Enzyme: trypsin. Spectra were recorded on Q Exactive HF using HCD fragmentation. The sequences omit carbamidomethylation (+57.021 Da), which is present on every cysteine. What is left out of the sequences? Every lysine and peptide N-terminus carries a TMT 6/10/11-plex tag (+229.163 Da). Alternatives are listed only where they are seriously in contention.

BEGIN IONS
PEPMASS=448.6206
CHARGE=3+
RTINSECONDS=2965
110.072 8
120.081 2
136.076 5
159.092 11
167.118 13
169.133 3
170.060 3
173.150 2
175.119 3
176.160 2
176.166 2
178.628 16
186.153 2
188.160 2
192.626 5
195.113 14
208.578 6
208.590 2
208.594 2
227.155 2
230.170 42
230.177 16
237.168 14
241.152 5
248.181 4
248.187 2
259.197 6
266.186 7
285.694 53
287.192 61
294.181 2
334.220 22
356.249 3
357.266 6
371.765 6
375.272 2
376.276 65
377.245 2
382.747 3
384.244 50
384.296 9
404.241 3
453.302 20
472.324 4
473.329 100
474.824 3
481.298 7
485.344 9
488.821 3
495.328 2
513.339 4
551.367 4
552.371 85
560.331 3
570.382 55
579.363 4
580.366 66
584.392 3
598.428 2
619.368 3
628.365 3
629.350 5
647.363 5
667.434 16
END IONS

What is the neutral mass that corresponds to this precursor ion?
1342.840 Da [(m/z − 1.00728) × 3].

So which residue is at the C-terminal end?
Lysine, written K.

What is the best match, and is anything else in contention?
{"GPPVPPPPK": 0.99}

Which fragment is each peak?
| m/z | ion |
|---|---|
| 167.118 | int(PP-CO) |
| 195.113 | int(PP) |
| 230.170 | whole tag |
| 237.168 | y2++ |
| 259.197 | a1 |
| 285.694 | y3++ |
| 287.192 | b1 |
| 294.181 | int(PPV) |
| 334.220 | y4++ |
| 356.249 | a2 |
| 376.276 | y1 |
| 382.747 | y5++ |
| 384.244 | b2 |
| 453.302 | a3 |
| 473.329 | y2 |
| 481.298 | b3 |
| 552.371 | y3-H2O |
| 570.382 | y3 |
| 580.366 | b4 |
| 667.434 | y4 |

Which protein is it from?
Myc box-dependent-interacting protein 1 (BIN1, O00499), residues 338 to 346.

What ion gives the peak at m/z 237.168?
The ion observed at m/z 237.168 is y2++. It represents the last 2 residues (PK), charge 2+.

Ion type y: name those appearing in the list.
y1, y2, y3, y4 and y5.